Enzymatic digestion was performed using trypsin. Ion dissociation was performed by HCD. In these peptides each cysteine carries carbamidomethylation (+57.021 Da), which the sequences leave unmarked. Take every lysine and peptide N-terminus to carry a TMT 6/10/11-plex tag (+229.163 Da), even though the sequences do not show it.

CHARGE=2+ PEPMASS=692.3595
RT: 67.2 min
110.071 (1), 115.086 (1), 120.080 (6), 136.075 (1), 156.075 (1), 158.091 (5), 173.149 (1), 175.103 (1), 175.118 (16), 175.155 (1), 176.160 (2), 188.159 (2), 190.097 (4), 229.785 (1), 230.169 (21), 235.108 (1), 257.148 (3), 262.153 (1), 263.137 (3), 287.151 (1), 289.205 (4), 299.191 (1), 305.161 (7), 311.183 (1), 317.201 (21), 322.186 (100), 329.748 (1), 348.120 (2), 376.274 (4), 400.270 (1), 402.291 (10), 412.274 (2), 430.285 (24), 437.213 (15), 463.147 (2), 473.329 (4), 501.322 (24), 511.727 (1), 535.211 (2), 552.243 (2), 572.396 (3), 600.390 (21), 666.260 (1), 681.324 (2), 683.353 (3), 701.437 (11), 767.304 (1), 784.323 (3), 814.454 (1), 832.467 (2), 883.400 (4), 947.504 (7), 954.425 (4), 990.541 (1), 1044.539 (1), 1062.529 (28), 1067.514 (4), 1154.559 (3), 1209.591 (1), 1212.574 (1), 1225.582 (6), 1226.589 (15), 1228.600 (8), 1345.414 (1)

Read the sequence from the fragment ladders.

At charge 2+, a precursor m/z of 692.3595 gives a neutral mass of 1382.704 Da.

Here is the y series, read from the C-terminus and starting from water plus a proton (19.018):
y1 175.118: +156.100 = R
y2 322.186: +147.068 = F
y3 437.213: +115.027 = D
y4 552.243: +115.030 = D
y6 784.323: +232.080 = a gap that may be M + T (this step gives no order)
y7 883.400: +99.077 = V
y8 954.425: +71.025 = A
y9 1067.514: +113.089 = L/I
Last y ion to whole peptide (MH+): 316.20 = S with the terminal +229.16

b series, N-terminal end first, starting from the mass of a proton (1.007):
b1 317.201: +316.194 = S with the terminal +229.16
b2 430.285: +113.084 = L/I
b3 501.322: +71.037 = A
b4 600.390: +99.068 = V
b5 701.437: +101.047 = T
b7 947.504: +246.067 = a gap that may be D + M (this step gives no order)
b8 1062.529: +115.025 = D
b9 1209.591: +147.062 = F
From the end of the b ladder to the whole peptide (MH+, less water): 156.11 = R

From b 701.437, y 552.243 and the neutral mass: 131.04 = M

Match = SLAVTMDDFR, mass (calc.) = 1382.707 Da. The ladders do not distinguish L from I.

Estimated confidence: 0.99
Annotation: imm(F) at 120.08, y1-NH3 at 158.09, y1 at 175.12, cleaved tag at 230.17, a1 at 289.21, y2-NH3 at 305.16, b1 at 317.20, y2 at 322.19, internal TMD at 348.12, a2 at 402.29, b2-H2O at 412.27, b2 at 430.29, y3 at 437.21, internal TMDD at 463.15, a3 at 473.33, b3 at 501.32, y4-NH3 at 535.21, y4 at 552.24, a4 at 572.40, b4 at 600.39, p-H2O++ at 683.35, b5 at 701.44, y6-NH3 at 767.30, y6 at 784.32, y7 at 883.40, b7 at 947.50, y8 at 954.43, b8 at 1062.53, y9 at 1067.51, b9 at 1209.59